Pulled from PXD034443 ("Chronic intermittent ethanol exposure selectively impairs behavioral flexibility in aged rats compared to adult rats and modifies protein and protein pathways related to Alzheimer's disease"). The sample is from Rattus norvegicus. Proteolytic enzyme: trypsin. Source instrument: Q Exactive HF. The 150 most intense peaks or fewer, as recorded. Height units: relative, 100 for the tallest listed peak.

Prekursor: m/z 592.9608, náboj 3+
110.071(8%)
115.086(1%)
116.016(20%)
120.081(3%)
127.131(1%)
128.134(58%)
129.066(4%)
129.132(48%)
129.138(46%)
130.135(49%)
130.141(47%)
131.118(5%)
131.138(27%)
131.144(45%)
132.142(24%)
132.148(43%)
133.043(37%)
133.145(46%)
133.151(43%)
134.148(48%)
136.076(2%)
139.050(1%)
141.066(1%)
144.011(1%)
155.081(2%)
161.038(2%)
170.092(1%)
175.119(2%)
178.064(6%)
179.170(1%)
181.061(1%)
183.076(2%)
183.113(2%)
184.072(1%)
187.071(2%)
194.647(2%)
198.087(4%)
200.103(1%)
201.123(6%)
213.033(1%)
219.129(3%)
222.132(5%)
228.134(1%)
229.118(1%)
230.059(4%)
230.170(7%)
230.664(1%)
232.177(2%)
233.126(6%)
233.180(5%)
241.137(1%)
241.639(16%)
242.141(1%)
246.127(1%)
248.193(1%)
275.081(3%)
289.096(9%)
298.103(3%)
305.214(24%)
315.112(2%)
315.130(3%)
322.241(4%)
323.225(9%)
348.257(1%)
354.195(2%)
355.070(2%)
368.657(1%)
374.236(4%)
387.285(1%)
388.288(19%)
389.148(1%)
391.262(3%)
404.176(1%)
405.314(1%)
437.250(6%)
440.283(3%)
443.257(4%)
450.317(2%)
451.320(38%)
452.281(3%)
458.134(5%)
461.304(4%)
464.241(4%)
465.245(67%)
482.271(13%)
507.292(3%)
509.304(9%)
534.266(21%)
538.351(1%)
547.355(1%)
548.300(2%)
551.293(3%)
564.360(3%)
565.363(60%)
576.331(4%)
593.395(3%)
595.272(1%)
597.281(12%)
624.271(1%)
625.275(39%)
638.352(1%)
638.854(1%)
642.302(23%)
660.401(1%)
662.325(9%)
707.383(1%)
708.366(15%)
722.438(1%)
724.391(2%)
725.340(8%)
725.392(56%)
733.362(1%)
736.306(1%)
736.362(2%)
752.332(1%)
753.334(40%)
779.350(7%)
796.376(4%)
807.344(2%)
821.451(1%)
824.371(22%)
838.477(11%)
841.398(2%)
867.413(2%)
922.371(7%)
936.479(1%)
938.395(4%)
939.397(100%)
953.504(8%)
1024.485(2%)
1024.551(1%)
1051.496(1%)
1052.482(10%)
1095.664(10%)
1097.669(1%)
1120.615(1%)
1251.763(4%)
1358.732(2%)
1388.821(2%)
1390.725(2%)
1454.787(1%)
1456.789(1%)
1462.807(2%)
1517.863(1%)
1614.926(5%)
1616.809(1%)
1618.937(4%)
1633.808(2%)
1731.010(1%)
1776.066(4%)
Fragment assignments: {"451.32": "y1", "565.36": "y2", "725.39": "y3", "838.48": "y4", "953.50": "y5", "465.25": "b1", "625.28": "b2", "753.33": "b3", "824.37": "b4", "939.40": "b5", "1052.48": "b6", "547.36": "y2-H2O", "707.38": "y3-H2O", "708.37": "y3-NH3", "821.45": "y4-NH3", "936.48": "y5-NH3", "736.31": "b3-NH3", "807.34": "b4-NH3", "922.37": "b5-NH3", "437.25": "a1", "597.28": "a2", "725.34": "a3", "796.38": "a4", "1024.49": "a6", "187.07": "int AD", "200.10": "int QA", "201.12": "int DL-CO", "229.12": "int DL", "275.08": "int C(+57.02)N", "289.10": "int C(+57.02)Q", "315.13": "int QAD", "389.15": "int DLC(+57.02)", "133.04": "imm(C(cam))", "305.21": "whole tag", "127.13": "reporter ion", "128.13": "reporter ion", "129.13": "reporter ion", "129.14": "reporter ion", "130.14": "reporter ion", "130.14": "reporter ion", "131.14": "reporter ion", "131.14": "reporter ion", "132.14": "reporter ion", "132.15": "reporter ion", "133.15": "reporter ion", "133.15": "reporter ion", "134.15": "reporter ion"}
What it could be: {"(+304.21)-C(+57.02)C(+57.02)QADLC(+57.02)NK(+304.21)": "firm"}
PTMs: a TMTpro tag on the N-terminus, carbamidomethylation on C1, carbamidomethylation on C2, carbamidomethylation on C7 and a TMTpro tag on K9; Molecular formula: C59[13C]14H123N17[15N]4O23S3; Theoretical neutral mass: 1775.8614 Da; Intensity explained: 75%; Cleavages seen: 8 of 8; Observed mass: 1775.861 Da; Order not fixed by the main ion series: none